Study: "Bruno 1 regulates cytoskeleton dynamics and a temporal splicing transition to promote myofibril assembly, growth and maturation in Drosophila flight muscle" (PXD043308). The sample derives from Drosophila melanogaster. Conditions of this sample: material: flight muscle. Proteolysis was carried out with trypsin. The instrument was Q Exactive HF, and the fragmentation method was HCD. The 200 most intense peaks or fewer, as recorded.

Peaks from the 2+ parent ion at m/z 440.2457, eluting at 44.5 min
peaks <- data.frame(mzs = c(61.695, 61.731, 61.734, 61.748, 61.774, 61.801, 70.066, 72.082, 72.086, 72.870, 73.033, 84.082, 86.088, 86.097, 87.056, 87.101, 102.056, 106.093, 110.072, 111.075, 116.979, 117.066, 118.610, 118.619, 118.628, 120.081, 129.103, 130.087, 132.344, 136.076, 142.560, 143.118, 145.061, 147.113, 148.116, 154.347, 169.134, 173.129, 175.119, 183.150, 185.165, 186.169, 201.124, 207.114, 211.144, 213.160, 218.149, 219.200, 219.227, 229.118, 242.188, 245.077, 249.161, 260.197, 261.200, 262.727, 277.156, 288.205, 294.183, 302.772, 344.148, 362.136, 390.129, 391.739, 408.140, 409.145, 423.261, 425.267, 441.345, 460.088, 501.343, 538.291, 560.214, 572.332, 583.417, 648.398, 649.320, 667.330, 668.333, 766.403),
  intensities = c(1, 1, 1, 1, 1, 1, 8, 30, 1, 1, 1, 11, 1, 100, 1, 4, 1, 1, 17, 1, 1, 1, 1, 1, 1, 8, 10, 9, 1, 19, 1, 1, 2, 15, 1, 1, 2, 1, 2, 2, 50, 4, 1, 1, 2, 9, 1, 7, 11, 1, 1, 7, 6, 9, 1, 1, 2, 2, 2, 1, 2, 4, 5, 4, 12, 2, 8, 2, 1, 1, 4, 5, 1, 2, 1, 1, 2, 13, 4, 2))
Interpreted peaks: 86.097: imm L/I, 185.165: a_2, 72.082: imm V, 136.076: imm Y, 147.113: y_1, 667.330: y_5, 408.140: internal EDY, 84.082: imm K-NH3, 129.103: y_1-H2O, 130.087: y_1-NH3, 213.160: b_2, 260.197: y_2, 423.261: y_3, 245.077: internal ED, 249.161: internal YL-CO, 538.291: y_4, 390.129: internal EDY-H2O, 87.101: imm L/I 13C, 668.333: y_5 13C, 186.169: a_2 13C, 766.403: y_6, 649.320: y_5-H2O, 344.148: internal VED, 277.156: internal YL, 409.145: internal EDY 13C, 201.124: internal VE-CO, 229.118: internal VE, 261.200: y_2 13C, 242.188: y_2-H2O, 148.116: y_1 13C, 102.056: imm E
ID: LVEDYLK
Reliability: confident
Modifications: none
Chemical formula: C41H66N8O13
Theoretical neutral mass: 878.4749 Da
Error: +2.2 ppm
Share of listed intensity explained: 75%
Bond coverage: 6 of 6
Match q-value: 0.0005
Protein: Alcohol dehydrogenase class-3 (Fdh, P46415)
Protein positions: 336-342
Precursor neutral mass: 878.477 Da